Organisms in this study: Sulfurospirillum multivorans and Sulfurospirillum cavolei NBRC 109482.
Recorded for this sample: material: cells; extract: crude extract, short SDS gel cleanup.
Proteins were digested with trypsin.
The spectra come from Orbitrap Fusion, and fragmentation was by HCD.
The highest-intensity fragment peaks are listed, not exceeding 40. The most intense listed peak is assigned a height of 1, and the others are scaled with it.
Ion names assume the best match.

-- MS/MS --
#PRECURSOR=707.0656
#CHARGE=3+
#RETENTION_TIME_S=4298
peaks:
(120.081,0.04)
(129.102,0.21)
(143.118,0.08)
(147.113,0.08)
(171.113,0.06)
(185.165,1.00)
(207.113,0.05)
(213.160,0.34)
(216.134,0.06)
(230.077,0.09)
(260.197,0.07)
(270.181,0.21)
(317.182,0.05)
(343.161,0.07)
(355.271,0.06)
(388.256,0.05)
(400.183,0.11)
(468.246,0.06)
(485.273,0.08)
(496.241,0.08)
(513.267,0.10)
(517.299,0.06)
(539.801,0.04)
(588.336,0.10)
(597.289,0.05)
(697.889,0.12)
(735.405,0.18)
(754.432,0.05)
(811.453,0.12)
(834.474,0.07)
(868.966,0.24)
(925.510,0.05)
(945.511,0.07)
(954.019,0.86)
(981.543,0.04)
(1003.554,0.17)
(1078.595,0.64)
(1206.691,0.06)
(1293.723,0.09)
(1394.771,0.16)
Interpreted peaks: 147.11 y1; 260.20 y2; 388.26 y3; 517.30 y4; 588.34 y5; 735.41 y6; 834.47 y7; 981.54 y8; 1078.60 y9; 539.80 y9++; 1206.69 y10; 1293.72 y11; 1394.77 y12; 697.89 y12++; 754.43 y13++; 811.45 y14++; 868.97 y15++; 925.51 y16++; 954.02 y17++; 1003.55 y18++; 213.16 b2; 270.18 b3; 129.10 y1-H2O; 945.51 y17-NH3++; 185.17 a2; 143.12 GI-CO internal; 171.11 GI internal; 216.13 SK internal; 230.08 DN internal; 317.18 TSK internal; 343.16 IDN internal; 400.18 GIDN internal; 120.08 immonium F
Peptide: IVGIDNITSKPFVFAEQLK (prob. 0.99)
Modified residues: none; Elemental formula: C99H159N23O28; Intensity explained: 92%; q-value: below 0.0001; Precursor neutral mass: 2118.175 Da